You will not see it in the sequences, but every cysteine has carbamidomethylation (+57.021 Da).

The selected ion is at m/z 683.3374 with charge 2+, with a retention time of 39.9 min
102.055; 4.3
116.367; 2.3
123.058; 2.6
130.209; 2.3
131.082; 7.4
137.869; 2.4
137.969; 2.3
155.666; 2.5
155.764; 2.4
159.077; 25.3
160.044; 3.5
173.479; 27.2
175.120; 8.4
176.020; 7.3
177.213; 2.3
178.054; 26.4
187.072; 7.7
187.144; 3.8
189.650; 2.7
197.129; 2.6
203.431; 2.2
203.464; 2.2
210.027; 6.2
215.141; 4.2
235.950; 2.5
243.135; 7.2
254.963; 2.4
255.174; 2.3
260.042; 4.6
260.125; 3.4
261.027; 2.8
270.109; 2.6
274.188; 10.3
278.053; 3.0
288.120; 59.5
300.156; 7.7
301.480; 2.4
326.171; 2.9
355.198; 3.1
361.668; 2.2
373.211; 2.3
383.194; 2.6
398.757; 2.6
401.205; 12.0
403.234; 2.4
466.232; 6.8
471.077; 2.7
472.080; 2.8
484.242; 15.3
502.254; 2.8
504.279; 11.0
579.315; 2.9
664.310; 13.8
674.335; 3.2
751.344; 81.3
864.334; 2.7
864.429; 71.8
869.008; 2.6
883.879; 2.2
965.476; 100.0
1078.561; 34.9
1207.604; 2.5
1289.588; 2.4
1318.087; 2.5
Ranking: {"TGELTLSCTEVR": "very strong"}
Precursor mass error: -0.2 ppm
Backbone bonds with an ion: 10 of 11
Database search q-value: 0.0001
From protein: Lysine--tRNA ligase (lysS, Q729H5)
Location: 129-140
Taxon: Nitratidesulfovibrio vulgaris
Peak annotations:
102.055	E immonium
131.082	a2
159.077	b2
175.120	y1
187.072	internal-GE
187.144	internal-LT-28
197.129	internal-LT-18
215.141	internal-LT
243.135	internal-EL
260.125	a3
270.109	b3-18
274.188	y2
288.120	b3
300.156	internal-GEL
373.211	a4
383.194	b4-18
401.205	b4
403.234	y3
484.242	b5-18
502.254	b5
504.279	y4
664.310	y5
674.335	parent-18^2+
751.344	y6
864.429	y7
965.476	y8
1078.561	y9
1207.604	y10

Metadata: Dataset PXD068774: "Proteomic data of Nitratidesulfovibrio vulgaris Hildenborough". Taxon: Nitratidesulfovibrio vulgaris str. Hildenborough. The sample: strain: Hildenborough DSM 644; material: whole cell pellet; treatment: no sulfamethoxazole; dose: 0 µM; medium: hydrogen, acetate, sulfate; time: day 31, late stationary phase; extract: tryptic digest of crude extract. The digestion used trypsin. These are HCD spectra acquired on Orbitrap Fusion.